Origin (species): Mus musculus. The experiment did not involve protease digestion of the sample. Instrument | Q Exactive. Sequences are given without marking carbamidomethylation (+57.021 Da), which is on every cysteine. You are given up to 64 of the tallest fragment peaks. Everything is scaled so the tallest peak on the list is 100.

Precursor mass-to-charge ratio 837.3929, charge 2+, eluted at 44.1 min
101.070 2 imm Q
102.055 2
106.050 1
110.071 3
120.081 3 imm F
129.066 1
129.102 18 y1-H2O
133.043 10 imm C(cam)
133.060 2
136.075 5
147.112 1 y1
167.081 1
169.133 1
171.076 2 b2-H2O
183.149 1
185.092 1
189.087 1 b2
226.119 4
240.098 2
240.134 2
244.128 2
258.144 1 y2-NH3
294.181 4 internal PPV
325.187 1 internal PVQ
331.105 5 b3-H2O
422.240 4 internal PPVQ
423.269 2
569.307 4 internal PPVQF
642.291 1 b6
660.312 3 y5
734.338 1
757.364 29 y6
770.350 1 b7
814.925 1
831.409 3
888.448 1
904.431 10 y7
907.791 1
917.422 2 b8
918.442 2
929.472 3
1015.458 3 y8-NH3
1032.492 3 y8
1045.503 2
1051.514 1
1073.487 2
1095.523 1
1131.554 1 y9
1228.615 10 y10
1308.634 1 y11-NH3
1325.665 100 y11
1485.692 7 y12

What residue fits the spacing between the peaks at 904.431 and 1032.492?
The residue mass of glutamine (Q) is 128.059, which matches the gap of 128.061.

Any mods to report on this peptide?
None.

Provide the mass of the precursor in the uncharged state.
1672.771 Da, from (m/z − 1.00728) × 2.

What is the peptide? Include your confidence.
STCPPVQFPPCQQK
ID confidence: near certain, 99%

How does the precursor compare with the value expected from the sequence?
The calculated m/z is 837.3924, so the error is +0.7 ppm.

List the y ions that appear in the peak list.
y1, y5, y6, y7, y8, y9, y10, y11 and y12.